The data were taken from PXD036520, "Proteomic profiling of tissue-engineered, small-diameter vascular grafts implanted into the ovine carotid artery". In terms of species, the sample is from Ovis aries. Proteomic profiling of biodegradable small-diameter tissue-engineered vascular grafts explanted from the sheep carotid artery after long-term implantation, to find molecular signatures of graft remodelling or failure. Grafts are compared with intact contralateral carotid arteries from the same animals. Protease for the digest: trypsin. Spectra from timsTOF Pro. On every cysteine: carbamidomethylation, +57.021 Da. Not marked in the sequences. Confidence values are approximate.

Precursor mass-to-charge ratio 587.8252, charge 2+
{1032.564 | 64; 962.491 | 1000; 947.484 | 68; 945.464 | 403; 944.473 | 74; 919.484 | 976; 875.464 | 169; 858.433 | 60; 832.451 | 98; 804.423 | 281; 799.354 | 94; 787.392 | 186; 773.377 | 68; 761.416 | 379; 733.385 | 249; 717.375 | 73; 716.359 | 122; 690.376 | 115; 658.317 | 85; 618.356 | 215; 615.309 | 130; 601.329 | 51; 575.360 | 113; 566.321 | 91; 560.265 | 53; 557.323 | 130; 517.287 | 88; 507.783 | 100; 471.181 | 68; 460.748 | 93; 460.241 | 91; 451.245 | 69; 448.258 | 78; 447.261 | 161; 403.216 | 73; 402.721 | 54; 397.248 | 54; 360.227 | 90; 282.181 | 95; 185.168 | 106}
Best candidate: VLSAADK[Carbamyl]SNVK
Reliability: 0.90
Modified residues: carbamylation on K7 | Formula: C49H87N15O18 | Mass error: +0.4 ppm | Explained intensity: 51% | Bonds covered: 7 of 10 | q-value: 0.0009 | Measured neutral mass: 1173.636 Da
Fragment ions:
a2: 185.168
b3-18: 282.181
y3: 360.227
y7^2: 402.721
y4: 447.261
y5-17: 601.329
y5: 618.356
y6-17: 716.359
y6: 733.385
y7-17: 787.392
y7: 804.423
y8-17: 858.433
y8: 875.464
y9-18: 944.473
y9-17: 945.464
y9: 962.491